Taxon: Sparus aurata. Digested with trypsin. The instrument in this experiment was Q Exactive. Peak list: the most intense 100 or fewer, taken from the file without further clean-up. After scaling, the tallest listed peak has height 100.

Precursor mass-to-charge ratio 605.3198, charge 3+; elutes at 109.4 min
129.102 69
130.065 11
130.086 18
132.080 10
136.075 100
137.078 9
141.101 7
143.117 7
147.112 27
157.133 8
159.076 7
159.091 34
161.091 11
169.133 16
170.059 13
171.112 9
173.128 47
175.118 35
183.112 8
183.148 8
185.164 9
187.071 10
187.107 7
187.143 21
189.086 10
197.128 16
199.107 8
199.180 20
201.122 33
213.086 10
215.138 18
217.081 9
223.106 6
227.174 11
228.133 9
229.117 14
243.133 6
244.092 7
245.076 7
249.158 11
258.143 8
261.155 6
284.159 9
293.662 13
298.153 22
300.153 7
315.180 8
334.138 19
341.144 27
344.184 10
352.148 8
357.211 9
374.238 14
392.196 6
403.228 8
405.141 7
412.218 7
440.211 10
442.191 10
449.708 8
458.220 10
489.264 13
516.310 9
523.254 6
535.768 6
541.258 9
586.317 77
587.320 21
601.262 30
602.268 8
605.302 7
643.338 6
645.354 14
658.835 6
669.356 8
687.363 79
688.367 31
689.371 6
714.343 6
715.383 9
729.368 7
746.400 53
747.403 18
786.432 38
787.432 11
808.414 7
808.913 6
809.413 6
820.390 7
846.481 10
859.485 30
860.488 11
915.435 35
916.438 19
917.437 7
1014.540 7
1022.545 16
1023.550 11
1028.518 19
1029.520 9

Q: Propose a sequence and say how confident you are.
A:
1. WKPVSMADLVTPDQVK (prob. 0.99)

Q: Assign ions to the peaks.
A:
| m/z | ion |
|---|---|
| 687.363 | y6 |
| 586.317 | y5 |
| 129.102 | y1-H2O |
| 786.432 | y7 |
| 915.435 | b8 |
| 159.091 | immonium W |
| 688.367 | y6 isotope |
| 601.262 | int PVSMAD |
| 341.144 | int PDQ |
| 147.112 | y1 |
| 298.153 | b2-NH3 |
| 587.320 | y5 isotope |
| 1028.518 | b9 |
| 916.438 | b8 isotope |
| 130.086 | y1-NH3 |
| 374.238 | y3 |
| 293.662 | y5++ |
| 489.264 | y4 |
| 787.432 | y7 isotope |
| 344.184 | y6++ |
| 440.211 | int PDQV |
| 442.191 | int TPDQ |
| 458.220 | b8++ |
| 1029.520 | b9 isotope |
| 284.159 | int PVS |
| 357.211 | y3-NH3 |
| 602.268 | int PVSMAD isotope |
| 449.708 | b8-NH3++ |
| 669.356 | y6-H2O |
| 315.180 | b2 |
| 729.368 | b6 |
| 405.141 | int SMAD |
| 1014.540 | y9 |
| 300.153 | int ADL |
| 917.437 | b8 2nd isotope |
| 392.196 | b7-NH3++ |
| 689.371 | y6 2nd isotope |

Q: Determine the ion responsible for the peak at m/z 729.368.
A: The annotation at m/z 729.368 is b6, which stands for the first 6 residues (WKPVSM), charge 1+.

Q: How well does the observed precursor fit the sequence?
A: The deviation from the calculated m/z of 605.3221 is -3.8 ppm.